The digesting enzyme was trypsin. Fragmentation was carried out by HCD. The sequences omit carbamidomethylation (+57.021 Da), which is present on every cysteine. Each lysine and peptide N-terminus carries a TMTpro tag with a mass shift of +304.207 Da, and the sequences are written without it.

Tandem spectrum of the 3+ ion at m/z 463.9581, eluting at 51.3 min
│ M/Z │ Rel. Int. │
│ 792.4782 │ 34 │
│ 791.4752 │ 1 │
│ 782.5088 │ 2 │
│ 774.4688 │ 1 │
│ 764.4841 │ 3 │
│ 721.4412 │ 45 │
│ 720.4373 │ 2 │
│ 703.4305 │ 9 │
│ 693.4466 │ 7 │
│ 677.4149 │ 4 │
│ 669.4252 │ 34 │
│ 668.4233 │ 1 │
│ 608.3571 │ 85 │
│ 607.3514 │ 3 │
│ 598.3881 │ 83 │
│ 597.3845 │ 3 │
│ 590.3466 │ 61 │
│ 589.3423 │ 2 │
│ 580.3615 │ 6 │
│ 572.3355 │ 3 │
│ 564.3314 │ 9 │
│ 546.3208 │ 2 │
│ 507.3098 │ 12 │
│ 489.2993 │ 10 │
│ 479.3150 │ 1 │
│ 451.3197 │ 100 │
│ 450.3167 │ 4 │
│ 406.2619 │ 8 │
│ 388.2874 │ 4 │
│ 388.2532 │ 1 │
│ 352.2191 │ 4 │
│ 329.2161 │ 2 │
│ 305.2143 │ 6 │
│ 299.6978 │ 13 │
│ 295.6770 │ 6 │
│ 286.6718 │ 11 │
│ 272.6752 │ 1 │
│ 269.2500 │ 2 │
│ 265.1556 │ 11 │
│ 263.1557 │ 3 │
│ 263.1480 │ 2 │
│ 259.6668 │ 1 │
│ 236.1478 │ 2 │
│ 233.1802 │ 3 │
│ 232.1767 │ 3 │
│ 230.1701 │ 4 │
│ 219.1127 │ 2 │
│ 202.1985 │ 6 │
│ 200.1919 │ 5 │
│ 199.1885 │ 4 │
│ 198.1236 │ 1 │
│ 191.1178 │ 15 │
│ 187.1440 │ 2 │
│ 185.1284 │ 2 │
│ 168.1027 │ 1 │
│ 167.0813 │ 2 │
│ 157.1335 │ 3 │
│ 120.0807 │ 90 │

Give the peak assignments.
451.3197 (y1), 598.3881 (y2), 299.6978 (y2²⁺), 669.4252 (y3), 782.5088 (y4), 406.2619 (b1), 507.3098 (b2), 608.3571 (b3), 721.4412 (b4), 792.4782 (b5), 489.2993 (b2-H2O), 590.3466 (b3-H2O), 703.4305 (b4-H2O), 774.4688 (b5-H2O), 479.3150 (a2), 580.3615 (a3), 693.4466 (a4), 764.4841 (a5), 157.1335 (LA-CO internal), 185.1284 (LA internal), 191.1178 (AF-CO internal), 219.1127 (AF internal), 120.0807 (immonium F), 305.2143 (tag ion)

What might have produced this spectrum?
- TTTLAFK: 0.99

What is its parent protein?
Proteasome subunit beta type-5 (Psmb5, O55234), residues 60 to 66 (not unique: other genes encoding it, 1).

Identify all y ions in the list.
y1, y2, y3 and y4.

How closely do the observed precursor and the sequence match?
A theoretical m/z of 463.9581 puts the error at 0.0 ppm.

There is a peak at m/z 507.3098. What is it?
Ion: b2. m/z: 507.3098. Corresponds to the first 2 residues (TT), charge 1+.